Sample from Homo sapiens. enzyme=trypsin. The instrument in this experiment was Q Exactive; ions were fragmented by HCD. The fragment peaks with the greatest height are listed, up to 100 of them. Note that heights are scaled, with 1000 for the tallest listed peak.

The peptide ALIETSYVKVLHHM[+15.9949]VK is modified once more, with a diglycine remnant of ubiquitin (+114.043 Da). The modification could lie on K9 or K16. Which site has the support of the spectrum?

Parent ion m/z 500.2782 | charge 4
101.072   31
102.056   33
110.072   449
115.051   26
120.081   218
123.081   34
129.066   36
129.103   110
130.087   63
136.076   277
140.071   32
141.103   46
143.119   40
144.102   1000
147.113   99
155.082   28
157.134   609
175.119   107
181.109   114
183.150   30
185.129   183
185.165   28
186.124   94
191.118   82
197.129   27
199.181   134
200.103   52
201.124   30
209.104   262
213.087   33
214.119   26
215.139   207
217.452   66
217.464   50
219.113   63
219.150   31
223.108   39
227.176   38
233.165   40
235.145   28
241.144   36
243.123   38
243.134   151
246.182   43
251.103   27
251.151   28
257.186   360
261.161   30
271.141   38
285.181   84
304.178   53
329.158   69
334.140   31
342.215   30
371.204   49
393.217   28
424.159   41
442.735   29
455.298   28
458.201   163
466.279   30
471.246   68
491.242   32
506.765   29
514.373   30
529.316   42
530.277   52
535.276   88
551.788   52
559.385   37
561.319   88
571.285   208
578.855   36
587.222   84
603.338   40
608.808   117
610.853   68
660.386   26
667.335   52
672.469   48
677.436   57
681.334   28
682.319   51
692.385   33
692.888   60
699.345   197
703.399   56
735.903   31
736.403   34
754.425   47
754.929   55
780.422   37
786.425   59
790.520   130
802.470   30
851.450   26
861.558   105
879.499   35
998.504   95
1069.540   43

Answer: K9 (ALIETSYVK[+114.0429]VLHHM[+15.9949]VK). The signal assigned to y1 at 147.113, y4 at 530.277 and y5 at 667.335 is compatible with K9 and not with K16.

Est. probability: 0.99
Marked peaks:
ion	m/z
Imm-E	102.056
Imm-H	110.072
y1-H2O	129.103
y1-NH3	130.087
Imm-Y	136.076
y1	147.113
a2	157.134
b2	185.129
y2	246.182
y3	393.217
int. K[+114.0429]VL	455.298
y4-CH4SO	466.279
y8-CH4SO²⁺	529.316
y4	530.277
y8²⁺	561.319
y9-CH4SO²⁺	578.855
y5-CH4SO	603.338
y9²⁺	610.853
y10-CH4SO²⁺	660.386
y5	667.335
y10²⁺	692.385
y11²⁺	735.903
y11²⁺+i	736.403
y12-CH4SO²⁺	754.425
y12-CH4SO²⁺+i	754.929
y6	780.422
y12²⁺	786.425
Probably mixed in: HALYLIIR (2+, m/z 499.81): y1 175.119, b2 209.104, y4 514.373, y5 677.436, y6 790.520, y7 861.558